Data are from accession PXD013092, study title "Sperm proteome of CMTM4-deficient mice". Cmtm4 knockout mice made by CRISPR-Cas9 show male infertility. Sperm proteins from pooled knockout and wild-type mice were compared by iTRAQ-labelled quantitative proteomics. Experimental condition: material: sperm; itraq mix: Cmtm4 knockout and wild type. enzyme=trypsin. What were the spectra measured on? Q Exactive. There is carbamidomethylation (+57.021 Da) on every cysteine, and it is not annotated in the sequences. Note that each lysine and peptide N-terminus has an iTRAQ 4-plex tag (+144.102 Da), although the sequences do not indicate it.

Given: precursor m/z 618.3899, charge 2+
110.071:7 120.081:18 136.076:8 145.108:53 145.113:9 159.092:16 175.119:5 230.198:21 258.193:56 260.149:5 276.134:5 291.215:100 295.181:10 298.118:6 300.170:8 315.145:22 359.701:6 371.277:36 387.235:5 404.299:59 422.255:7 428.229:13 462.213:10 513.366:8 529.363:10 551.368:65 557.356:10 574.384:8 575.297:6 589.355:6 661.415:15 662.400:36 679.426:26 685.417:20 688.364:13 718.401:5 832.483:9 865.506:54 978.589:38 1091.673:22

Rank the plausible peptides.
{"IIWQFIK": 0.98}

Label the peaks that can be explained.
  291.215 y1+
  404.299 y2+
  551.368 y3+
  679.426 y4+
  865.506 y5+
  978.589 y6+
  258.193 b1+
  371.277 b2+
  557.356 b3+
  685.417 b4+
  832.483 b5+
  661.415 y4-H2O+
  662.400 y4-NH3+
  230.198 a1+
  529.363 a3+
  276.134 internal QF
  300.170 internal IW
  315.145 internal WQ
  428.229 internal IWQ
  462.213 internal WQF
  575.297 internal IWQF
  120.081 imm(F)
  159.092 imm(W)
  145.108 whole tag